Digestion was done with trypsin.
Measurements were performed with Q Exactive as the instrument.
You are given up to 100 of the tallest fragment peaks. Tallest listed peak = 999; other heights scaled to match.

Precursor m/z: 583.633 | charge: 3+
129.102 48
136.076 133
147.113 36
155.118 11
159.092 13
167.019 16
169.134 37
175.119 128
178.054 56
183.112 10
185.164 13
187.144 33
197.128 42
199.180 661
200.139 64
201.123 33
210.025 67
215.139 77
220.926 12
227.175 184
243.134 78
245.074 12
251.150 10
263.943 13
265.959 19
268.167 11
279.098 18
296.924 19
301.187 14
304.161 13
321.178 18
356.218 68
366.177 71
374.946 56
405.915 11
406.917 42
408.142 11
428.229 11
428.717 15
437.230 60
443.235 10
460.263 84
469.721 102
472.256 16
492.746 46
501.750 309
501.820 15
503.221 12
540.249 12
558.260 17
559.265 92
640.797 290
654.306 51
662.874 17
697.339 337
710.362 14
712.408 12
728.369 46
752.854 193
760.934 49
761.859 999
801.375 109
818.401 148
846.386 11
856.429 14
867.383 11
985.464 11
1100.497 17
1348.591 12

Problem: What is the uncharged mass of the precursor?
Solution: 1747.877 Da, where the mass equals 3 times (m/z − 1.00728).

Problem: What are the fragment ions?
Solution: y1 +R (175.119); y2 +E (304.161); y3 +R (460.263); y7^2 (437.230); y8^2 +E (501.750); y9^2 +D (559.265); y10^2 +Y (640.797); y11^2 +L (697.339); y12^2 +E (761.859); y13^2 +I (818.401); b2 +LI (227.175); b3 +E (356.218); y3-NH3 (443.235); y4-NH3 (558.260); y6-NH3 (728.369); y7-NH3 (856.429); y7-H2O^2 (428.229); y7-NH3^2 (428.717); y8-NH3 (985.464); y8-H2O^2 (492.746); y9-NH3 (1100.497); y12-H2O^2 (752.854); a2 (199.180); internal IE-CO (215.139); internal IE (243.134); internal DE (245.074); internal YD (279.098); internal YDE (408.142); Y immonium (136.076)

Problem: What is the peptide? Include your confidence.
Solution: LIELYDEQGIDRER
Probability: 99%

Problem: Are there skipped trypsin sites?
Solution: 1 in total, after R12.

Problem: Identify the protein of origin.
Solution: Transaldolase (tal, Q9I047), residues 108 to 121.